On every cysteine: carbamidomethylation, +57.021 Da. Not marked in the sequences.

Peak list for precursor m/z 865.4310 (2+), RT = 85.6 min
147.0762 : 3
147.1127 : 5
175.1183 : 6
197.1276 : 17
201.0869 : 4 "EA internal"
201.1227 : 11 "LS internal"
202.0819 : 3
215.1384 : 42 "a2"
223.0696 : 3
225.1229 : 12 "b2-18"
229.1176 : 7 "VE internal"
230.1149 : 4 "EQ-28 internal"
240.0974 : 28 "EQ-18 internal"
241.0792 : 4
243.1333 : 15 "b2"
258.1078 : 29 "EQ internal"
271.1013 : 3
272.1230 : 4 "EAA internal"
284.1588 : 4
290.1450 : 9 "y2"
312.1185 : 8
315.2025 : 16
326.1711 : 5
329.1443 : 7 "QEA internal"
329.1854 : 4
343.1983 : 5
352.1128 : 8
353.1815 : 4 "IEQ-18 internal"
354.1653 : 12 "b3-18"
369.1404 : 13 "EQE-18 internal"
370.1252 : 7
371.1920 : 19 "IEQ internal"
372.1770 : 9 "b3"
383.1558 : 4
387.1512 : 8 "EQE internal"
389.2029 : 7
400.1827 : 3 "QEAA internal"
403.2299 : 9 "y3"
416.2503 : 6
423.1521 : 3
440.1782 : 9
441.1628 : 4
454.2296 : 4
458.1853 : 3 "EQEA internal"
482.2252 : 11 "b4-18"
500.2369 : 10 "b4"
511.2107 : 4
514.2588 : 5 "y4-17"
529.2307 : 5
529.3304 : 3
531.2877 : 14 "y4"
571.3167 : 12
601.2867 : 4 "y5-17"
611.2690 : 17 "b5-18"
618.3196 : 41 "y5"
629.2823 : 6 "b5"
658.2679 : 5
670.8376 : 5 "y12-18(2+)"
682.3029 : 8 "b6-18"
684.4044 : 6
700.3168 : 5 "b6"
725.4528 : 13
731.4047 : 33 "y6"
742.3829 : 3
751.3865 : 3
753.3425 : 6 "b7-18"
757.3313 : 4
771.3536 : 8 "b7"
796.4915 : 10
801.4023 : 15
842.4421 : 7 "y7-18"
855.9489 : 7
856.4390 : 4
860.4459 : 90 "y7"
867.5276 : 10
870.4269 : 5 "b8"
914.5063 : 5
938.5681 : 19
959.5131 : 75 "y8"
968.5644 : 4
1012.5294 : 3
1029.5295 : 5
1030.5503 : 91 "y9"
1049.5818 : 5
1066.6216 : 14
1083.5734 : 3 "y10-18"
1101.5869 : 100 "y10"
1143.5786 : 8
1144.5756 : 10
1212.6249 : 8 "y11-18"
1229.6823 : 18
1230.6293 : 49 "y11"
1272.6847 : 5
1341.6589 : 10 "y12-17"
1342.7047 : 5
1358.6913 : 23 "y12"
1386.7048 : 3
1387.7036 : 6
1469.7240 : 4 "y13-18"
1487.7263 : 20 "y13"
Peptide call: EIEQEAAVELSQLRD (confidence 99%)
PTMs: none; Error: -3.2 ppm; Bonds covered: 12 of 14

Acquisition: The sample originates from Homo sapiens. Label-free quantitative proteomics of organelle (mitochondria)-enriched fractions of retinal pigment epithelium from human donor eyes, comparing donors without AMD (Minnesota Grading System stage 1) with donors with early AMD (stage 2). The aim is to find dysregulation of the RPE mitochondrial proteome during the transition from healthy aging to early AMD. The peptides come from proteins digested with trypsin. The mass spectrometer was Orbitrap Fusion Lumos.